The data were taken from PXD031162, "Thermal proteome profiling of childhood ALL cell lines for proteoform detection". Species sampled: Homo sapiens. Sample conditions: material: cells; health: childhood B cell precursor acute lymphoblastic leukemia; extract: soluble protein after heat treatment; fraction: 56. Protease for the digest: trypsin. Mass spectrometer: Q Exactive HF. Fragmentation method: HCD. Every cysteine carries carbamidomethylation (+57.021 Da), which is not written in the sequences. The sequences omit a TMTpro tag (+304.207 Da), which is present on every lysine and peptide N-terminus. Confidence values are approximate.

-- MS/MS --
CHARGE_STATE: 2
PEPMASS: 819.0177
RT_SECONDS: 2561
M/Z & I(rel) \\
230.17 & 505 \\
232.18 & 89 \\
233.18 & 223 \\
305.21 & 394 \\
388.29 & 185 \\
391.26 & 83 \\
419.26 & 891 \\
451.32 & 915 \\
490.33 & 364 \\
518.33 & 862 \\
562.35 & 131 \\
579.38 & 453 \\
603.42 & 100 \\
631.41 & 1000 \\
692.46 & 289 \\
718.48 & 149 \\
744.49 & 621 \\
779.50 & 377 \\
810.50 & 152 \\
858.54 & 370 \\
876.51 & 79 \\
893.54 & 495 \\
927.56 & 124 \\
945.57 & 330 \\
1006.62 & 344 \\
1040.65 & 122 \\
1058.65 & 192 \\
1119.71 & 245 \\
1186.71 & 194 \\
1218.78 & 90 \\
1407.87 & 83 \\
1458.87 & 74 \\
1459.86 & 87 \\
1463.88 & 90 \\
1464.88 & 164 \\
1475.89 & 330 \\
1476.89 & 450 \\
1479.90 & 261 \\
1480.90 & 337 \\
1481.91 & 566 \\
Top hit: NVLLNSLQK (confidence 99%)
Modifications: only the fixed ones
Matched intensity: 72%
Bond coverage: 8 of 8
Protein: Biorientation of chromosomes in cell division protein 1-like 1 (BOD1L1, Q8NFC6)
Residues: 2463-2471
Measured neutral mass: 1636.021 Da
Residues the ladder does not order: none
Ions assigned:
ion	m/z
b3+	631.41
y1+	451.32
b1+	419.26
b2+	518.33
b4+	744.49
y5+	893.54
y2+	579.38
tag ion	305.21
y4+	779.50
b5+	858.54
a2+	490.33
y6+	1006.62
b6+	945.57
y3+	692.46
y7+	1119.71
b8+	1186.71
b7+	1058.65
precursor-NH3++	810.50
y2-NH3+	562.35
b6-H2O+	927.56
b7-H2O+	1040.65
a3+	603.42
y8+	1218.78
a1+	391.26
y5-NH3+	876.51